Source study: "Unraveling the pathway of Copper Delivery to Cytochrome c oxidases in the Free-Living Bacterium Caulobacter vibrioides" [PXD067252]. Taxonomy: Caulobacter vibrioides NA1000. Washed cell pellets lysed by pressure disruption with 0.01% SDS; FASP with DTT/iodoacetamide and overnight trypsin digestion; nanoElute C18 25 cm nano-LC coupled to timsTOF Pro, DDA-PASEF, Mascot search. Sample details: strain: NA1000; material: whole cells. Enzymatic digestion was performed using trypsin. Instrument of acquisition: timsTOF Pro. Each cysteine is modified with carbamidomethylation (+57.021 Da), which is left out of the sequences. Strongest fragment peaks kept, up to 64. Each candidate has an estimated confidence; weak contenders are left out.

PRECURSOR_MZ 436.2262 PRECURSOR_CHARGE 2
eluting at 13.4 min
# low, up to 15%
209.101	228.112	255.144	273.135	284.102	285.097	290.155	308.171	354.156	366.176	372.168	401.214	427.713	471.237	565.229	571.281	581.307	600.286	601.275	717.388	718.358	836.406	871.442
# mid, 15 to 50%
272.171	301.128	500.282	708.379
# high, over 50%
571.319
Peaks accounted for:
mz,ion
272.171,y2
401.214,y3
500.282,y4
571.319,y5
708.379,y6
301.128,b2
372.168,b3
471.237,b4
600.286,b5
255.144,y2-NH3
354.156,b3-H2O
273.135,a2
427.713,parent-NH3++
871.442,parent
209.101,internal HA
308.171,internal HAV
Sequence: YHAVEPR (confidence 99%)
Modifications: none
Chemical formula: C39H58N12O11
Calculated monoisotopic mass: 870.4348 Da
Error: +3.5 ppm
Intensity explained: 88%
Bonds covered: 5 of 6
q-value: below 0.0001
Protein match: S-adenosylmethionine-dependent methyltransferase (CCNA_00065, A0A0H3C5V4)
Position in protein: 135-141
Protein's organism: Caulobacter vibrioides
Precursor neutral mass: 870.438 Da
Order taken from the database: P6-R7